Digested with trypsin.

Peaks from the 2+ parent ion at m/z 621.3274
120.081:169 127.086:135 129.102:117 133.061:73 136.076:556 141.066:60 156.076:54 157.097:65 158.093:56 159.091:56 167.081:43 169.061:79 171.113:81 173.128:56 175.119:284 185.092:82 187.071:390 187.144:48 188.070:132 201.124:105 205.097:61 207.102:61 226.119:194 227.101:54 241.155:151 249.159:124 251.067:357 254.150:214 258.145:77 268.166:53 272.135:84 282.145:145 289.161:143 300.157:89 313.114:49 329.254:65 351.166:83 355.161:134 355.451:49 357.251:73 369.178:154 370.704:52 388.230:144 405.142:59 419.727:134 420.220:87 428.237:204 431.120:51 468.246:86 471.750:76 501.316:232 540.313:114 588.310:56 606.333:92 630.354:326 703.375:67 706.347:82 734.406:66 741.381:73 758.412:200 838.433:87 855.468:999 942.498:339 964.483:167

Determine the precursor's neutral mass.
1240.640 Da; that is (m/z − 1.00728) times 2.

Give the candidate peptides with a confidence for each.
EGLSPQEIVNR
Confidence in the match: near certain, 99%
Runners-up: none

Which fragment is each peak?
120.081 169 n/a
127.086 135 n/a
129.102 117 n/a
133.061 73 n/a
136.076 556 n/a
141.066 60 n/a
156.076 54 n/a
157.097 65 internal SP-CO
158.093 56 y1-NH3
159.091 56 n/a
167.081 43 internal SP-H2O
169.061 79 b2-H2O
171.113 81 internal GL
173.128 56 internal LS-CO
175.119 284 y1
185.092 82 internal SP
187.071 390 b2
187.144 48 n/a
188.070 132 n/a
201.124 105 internal LS
205.097 61 n/a
207.102 61 n/a
226.119 194 internal PQ
227.101 54 n/a
241.155 151 n/a
249.159 124 n/a
251.067 357 n/a
254.150 214 n/a
258.145 77 internal GLS
268.166 53 n/a
272.135 84 y2-NH3
282.145 145 b3-H2O
289.161 143 y2
300.157 89 b3
313.114 49 n/a
329.254 65 n/a
351.166 83 n/a
355.161 134 internal PQE
355.451 49 n/a
357.251 73 n/a
369.178 154 b4-H2O
370.704 52 y6-H2O^2
388.230 144 y3
405.142 59 n/a
419.727 134 y7-NH3^2
420.220 87 n/a
428.237 204 y7^2
431.120 51 n/a
468.246 86 internal PQEI
471.750 76 y8^2
501.316 232 y4
540.313 114 n/a
588.310 56 n/a
606.333 92 n/a
630.354 326 y5
703.375 67 n/a
706.347 82 n/a
734.406 66 n/a
741.381 73 y6-NH3
758.412 200 y6
838.433 87 y7-NH3
855.468 999 y7
942.498 339 y8
964.483 167 n/a

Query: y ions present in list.
y1, y2, y3, y4, y5, y6, y7 and y8.